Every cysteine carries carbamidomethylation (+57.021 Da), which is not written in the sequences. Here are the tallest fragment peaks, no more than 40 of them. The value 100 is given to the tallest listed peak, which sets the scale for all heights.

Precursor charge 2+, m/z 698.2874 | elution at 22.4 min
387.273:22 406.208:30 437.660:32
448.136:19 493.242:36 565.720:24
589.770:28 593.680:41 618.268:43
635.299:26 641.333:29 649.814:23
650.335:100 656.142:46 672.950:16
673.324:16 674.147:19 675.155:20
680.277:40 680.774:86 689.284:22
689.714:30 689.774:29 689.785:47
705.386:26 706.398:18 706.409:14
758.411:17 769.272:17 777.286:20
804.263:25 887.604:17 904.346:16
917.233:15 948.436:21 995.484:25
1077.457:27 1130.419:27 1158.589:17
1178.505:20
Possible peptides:
1) CGTEY[Phospho]LVSSSGR, probability 0.98
Modified residues: phosphorylation on Y5 | Calculated mass: 1394.5537 Da | Precursor error: +4.7 ppm | Matched intensity: 24% | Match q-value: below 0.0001
Fragment matches: {"406.208": "y4", "493.242": "y5", "618.268": "y11++", "689.284": "precursor-H2O++", "689.774": "precursor-NH3++", "705.386": "y7", "804.263": "b6", "948.436": "y8", "1077.457": "y9", "1178.505": "y10"}

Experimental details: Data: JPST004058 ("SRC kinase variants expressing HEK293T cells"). Sample organism: Homo sapiens. Recorded for this sample: strain: HEK293T; material: cell lysate; extract: TiO2 phosphopeptide enrichment. Protein cleavage by trypsin.